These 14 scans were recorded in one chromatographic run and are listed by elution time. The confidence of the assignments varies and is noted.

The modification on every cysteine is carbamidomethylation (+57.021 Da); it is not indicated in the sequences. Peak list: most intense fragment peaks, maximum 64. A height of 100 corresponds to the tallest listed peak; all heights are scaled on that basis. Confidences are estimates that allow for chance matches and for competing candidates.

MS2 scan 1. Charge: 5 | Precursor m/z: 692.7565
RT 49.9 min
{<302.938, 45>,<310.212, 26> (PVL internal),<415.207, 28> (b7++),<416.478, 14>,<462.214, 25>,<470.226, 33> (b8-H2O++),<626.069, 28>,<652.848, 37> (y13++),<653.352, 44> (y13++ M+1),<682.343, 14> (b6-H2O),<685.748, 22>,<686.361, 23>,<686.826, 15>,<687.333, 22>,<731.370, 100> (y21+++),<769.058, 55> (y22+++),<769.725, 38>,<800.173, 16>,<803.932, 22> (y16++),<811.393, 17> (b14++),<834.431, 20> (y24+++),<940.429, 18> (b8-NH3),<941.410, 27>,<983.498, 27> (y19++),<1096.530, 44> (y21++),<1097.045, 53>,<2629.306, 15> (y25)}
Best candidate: QKKEGEEQPVLPEETESSKPGPSAHDLAAQLK at M+2
Assignment confidence: very likely
Also possible: none in contention
Mods: none | Bond coverage: 8 of 31 | Observed mass: 3458.746 Da (M+2 peak) | Order taken from the database: Q1-E7, P9-V10, P12-E13, T15-E16, S17-K19, P20-K32

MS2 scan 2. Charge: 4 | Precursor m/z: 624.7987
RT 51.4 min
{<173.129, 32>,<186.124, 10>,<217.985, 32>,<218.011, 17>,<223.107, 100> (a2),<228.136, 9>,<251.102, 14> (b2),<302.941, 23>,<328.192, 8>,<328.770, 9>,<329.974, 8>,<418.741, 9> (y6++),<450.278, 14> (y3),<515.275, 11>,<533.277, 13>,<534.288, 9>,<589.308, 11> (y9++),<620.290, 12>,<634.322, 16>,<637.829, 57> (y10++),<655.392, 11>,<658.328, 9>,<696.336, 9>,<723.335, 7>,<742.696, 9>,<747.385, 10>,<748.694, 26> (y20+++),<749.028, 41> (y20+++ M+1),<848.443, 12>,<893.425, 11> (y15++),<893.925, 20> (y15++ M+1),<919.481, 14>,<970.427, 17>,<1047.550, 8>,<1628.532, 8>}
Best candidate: SYSADGKGTESHPPEDSWLKFR at M+2
Assignment confidence: very likely
Also possible: none in contention
Mods: none | Bond coverage: 6 of 21 | Observed mass: 2495.166 Da (M+2 peak) | Order taken from the database: S1-Y2, S3-K7, G8-H12, P14-D16, S17-L19, K20-R22

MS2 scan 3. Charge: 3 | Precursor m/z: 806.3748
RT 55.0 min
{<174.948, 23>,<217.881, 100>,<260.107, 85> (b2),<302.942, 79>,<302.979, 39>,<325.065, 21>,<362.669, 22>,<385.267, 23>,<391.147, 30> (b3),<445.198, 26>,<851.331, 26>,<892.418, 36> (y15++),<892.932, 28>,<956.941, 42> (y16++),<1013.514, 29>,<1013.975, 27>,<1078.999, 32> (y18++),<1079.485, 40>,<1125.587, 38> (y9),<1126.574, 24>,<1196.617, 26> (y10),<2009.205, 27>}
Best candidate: MQMLEDEDDLAYAETEKKTR at M+1
Assignment confidence: very likely
Also possible: none in contention
Mods: none | Bond coverage: 6 of 19 | Observed mass: 2416.103 Da (M+1 peak) | Order taken from the database: M1-Q2, D6-L10, Y12-R20

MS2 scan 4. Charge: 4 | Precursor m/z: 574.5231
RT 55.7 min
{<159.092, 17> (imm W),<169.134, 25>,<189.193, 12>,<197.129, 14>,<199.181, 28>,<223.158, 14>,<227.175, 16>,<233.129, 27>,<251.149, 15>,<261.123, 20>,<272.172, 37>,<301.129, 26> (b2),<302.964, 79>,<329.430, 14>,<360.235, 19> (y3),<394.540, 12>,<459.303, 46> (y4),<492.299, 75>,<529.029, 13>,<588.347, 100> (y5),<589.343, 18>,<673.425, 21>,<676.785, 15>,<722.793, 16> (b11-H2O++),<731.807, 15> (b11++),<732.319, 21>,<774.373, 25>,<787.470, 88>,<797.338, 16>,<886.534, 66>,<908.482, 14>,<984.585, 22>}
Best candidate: YHNEMKSWEEQMIEVGRK at M+1
Assignment confidence: very likely
Also possible: none in contention
Mods: none | Bond coverage: 5 of 17 | Observed mass: 2294.063 Da (M+1 peak) | Order taken from the database: Y1-H2, N3-Q11, M12-I13, G16-K18

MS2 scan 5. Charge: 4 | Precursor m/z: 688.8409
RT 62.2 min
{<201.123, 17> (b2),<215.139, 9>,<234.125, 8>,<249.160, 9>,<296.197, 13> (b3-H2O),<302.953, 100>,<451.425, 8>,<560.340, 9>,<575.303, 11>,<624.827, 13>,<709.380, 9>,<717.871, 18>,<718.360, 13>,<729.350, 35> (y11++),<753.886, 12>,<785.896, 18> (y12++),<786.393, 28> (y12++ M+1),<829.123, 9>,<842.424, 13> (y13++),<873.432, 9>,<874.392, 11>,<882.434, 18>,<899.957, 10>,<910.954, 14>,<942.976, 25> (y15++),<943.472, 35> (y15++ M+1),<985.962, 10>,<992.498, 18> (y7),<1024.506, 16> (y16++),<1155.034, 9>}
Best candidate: VTLEN(deam)FYSNLIAQHEEREM(ox)RQK
Assignment confidence: toss-up
Also possible: VTLENFYSNLIAQHEEREM(ox)RQK at M+1 [long shot]; VTLENFYSN(deam)LIAQHEEREM(ox)RQK [long shot]
Observed mass: 2751.334 Da

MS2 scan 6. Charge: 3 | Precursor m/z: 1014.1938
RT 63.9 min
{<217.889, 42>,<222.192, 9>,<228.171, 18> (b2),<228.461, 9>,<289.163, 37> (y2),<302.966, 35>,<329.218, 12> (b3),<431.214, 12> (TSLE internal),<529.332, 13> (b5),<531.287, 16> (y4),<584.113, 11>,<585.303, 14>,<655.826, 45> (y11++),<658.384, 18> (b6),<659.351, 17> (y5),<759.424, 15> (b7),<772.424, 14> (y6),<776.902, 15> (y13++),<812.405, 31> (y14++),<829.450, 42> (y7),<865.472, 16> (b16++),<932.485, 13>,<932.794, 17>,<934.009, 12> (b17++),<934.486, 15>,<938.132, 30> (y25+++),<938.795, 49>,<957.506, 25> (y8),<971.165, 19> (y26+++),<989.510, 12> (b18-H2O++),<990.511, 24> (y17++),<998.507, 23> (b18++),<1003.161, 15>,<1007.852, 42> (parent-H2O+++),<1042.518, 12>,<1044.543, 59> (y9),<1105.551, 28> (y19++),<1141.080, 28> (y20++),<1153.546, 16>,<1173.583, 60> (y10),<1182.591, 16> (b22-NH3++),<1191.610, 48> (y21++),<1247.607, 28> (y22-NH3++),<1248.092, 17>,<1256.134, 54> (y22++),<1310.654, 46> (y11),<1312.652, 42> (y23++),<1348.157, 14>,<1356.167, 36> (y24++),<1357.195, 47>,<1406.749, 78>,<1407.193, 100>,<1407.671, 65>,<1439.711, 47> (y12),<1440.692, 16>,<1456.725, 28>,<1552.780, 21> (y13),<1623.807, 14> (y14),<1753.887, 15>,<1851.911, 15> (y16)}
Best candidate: KVTSLETATEKVEALEHESQGLQLENR at M+1
Assignment confidence: near certain
Also possible: none in contention
Mods: none | Bond coverage: 22 of 26 | Observed mass: 3039.560 Da (M+1 peak) | Order taken from the database: T9-E10, V12-E13, L24-E25, N26-R27

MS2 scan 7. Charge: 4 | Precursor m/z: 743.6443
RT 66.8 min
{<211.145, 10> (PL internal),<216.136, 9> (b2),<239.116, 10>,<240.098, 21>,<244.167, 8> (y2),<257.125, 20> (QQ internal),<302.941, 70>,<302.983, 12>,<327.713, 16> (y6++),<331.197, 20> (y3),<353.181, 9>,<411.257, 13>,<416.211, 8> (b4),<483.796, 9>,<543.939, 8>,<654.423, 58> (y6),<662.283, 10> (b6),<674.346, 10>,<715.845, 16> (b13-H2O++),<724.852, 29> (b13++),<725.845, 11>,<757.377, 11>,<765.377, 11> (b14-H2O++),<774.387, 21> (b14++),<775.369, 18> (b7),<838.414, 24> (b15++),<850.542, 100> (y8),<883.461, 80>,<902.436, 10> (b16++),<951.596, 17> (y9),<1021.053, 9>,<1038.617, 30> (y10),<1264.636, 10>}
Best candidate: SKAEMDLKELSESVQQQSTPVPLISPK at M+2
Assignment confidence: near certain
Also possible: none in contention
Mods: none | Bond coverage: 14 of 26 | Observed mass: 2970.548 Da (M+2 peak) | Order taken from the database: S1-K2, A3-E4, M5-D6, K8-S13, P20-V21, P22-I24, P26-K27

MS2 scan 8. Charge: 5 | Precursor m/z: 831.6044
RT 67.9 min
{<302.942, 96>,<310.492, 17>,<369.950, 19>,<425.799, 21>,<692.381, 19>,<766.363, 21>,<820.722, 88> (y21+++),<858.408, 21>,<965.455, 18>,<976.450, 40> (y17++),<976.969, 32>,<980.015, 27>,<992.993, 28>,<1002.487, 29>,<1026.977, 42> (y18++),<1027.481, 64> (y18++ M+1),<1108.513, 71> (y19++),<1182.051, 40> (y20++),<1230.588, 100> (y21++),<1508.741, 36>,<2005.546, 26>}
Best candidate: AIYDIERPDLITYEPFYTSGYDDKQERQSLGESPR at M+2
Assignment confidence: toss-up
Also possible: none in contention
Observed mass: 4152.986 Da (M+2 peak)

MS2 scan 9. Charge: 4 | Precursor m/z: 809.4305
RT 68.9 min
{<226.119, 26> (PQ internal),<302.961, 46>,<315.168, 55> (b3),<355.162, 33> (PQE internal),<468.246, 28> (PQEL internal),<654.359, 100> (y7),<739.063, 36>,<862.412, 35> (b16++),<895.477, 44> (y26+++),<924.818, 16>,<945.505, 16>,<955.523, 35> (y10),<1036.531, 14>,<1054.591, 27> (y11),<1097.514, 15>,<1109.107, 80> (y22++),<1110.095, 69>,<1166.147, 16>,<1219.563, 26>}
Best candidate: SNIFSPQELPGSHVTEDVLKVSTIPGPAGQK at M+2
Assignment confidence: toss-up
Also possible: none in contention
Observed mass: 3233.693 Da (M+2 peak)

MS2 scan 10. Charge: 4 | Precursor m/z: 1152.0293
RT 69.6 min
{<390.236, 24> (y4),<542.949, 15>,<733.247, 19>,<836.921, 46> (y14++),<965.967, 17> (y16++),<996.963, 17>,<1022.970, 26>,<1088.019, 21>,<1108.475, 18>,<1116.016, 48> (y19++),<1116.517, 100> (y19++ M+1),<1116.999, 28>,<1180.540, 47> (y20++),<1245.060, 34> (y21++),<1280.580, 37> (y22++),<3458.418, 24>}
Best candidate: WTPVIVSNSVVSEEEEEEAEEGENEEPQCQERELEISVGK at M+2
Assignment confidence: toss-up
Also possible: none in contention
Observed mass: 4604.088 Da (M+2 peak)

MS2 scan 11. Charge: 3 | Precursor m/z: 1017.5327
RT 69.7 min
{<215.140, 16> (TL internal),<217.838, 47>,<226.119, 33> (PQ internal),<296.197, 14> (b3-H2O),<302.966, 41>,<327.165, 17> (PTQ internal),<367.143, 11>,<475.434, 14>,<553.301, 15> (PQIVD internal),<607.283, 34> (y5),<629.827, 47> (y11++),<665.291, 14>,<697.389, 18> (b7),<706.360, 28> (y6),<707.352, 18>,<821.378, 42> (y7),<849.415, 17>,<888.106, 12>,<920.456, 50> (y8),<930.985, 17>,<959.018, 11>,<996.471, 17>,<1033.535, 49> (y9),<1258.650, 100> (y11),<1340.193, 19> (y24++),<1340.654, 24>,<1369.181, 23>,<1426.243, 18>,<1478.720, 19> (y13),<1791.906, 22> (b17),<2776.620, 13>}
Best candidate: VTLGPTQVFLANKDSGYPQIVDVSNMQK at M+1
Assignment confidence: likely
Also possible: VTLGPTQVFLAN(deam)KDSGYPQIVDVSNMQK [long shot]
Observed mass: 3049.576 Da (M+1 peak)

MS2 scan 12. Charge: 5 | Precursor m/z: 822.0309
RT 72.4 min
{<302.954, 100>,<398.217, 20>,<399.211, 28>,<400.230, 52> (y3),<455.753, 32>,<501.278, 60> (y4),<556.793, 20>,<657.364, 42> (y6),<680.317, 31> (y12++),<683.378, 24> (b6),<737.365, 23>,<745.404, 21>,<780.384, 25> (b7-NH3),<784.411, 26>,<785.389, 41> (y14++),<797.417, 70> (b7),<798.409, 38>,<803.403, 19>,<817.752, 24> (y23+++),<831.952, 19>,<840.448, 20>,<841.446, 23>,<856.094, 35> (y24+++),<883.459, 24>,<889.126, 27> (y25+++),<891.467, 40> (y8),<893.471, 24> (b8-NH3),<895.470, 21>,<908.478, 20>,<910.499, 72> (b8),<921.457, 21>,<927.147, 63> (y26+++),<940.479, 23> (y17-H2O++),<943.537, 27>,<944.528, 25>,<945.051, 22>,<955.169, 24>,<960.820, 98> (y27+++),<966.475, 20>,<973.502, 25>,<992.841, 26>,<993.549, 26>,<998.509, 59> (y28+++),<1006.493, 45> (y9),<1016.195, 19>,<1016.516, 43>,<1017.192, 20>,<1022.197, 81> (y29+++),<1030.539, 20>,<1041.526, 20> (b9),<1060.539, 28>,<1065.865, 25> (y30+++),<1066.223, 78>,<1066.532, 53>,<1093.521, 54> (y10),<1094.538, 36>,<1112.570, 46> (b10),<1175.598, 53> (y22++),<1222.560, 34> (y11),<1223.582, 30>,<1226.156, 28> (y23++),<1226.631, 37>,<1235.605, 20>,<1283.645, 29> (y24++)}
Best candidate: ILQEAQNLMALTNVDTPLKGGLNTPLHESDFSGVTPQR at M+1
Assignment confidence: very likely
Also possible: none in contention
Mods: none | Bond coverage: 20 of 37 | Observed mass: 4105.118 Da (M+1 peak) | Order taken from the database: I1-Q6, P17-T24, P25-L26, F31-S32, G33-V34, P36-R38

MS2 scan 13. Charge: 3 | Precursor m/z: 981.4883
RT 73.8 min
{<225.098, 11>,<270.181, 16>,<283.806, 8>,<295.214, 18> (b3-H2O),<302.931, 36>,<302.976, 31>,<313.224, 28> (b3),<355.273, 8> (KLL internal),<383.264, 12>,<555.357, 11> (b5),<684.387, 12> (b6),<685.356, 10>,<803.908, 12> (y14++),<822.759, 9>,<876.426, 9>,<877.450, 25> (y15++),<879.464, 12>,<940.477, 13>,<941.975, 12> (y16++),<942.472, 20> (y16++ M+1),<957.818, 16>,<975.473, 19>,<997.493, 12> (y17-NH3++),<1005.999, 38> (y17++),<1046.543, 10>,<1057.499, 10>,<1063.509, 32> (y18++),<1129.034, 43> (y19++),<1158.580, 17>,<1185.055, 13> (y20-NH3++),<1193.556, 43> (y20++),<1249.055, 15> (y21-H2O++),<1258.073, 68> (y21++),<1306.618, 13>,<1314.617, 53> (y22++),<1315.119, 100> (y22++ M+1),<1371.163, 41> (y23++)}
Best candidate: AKLLEEMDQEFGVSTLVEEEFGQRR at M+2
Assignment confidence: very likely
Also possible: none in contention
Mods: none | Bond coverage: 10 of 24 | Observed mass: 2941.443 Da (M+2 peak) | Order taken from the database: A1-K2, G12-R25

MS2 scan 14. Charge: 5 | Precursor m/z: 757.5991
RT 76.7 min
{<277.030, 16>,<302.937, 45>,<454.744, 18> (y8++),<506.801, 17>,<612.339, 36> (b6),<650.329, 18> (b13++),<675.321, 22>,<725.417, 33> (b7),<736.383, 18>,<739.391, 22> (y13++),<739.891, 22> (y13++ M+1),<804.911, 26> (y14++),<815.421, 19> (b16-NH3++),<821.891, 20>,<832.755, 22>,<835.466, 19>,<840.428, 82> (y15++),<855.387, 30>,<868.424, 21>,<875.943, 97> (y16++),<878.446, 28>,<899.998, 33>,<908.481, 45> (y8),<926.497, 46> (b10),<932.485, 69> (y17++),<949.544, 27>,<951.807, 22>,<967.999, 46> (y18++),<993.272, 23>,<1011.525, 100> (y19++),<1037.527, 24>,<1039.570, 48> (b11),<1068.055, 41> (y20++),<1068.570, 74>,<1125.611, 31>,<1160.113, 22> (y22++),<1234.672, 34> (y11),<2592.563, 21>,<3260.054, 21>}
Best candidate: SGEKPLLGGSLMEYAILSAIAAMNEPKTCSTTALKK at M+3
Assignment confidence: very likely
Also possible: none in contention
Mods: only the fixed ones | Bond coverage: 16 of 35 | Observed mass: 3782.959 Da (M+3 peak) | Order taken from the database: S1-L6, G8-S10, M12-E13, A15-I16, N24-E25, P26-T28, C29-K36

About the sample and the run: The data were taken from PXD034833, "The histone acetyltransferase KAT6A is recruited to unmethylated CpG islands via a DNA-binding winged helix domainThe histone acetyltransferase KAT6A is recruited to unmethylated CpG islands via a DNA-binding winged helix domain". Sample from Homo sapiens. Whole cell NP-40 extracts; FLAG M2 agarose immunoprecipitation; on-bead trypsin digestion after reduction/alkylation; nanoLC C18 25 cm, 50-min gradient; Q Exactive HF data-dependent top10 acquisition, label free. Recorded for this sample: strain: HEK293; material: cells; extract: FLAG immunoprecipitation. The protein sample was treated with trypsin for digestion. Run on Q Exactive HF, fragmented with HCD.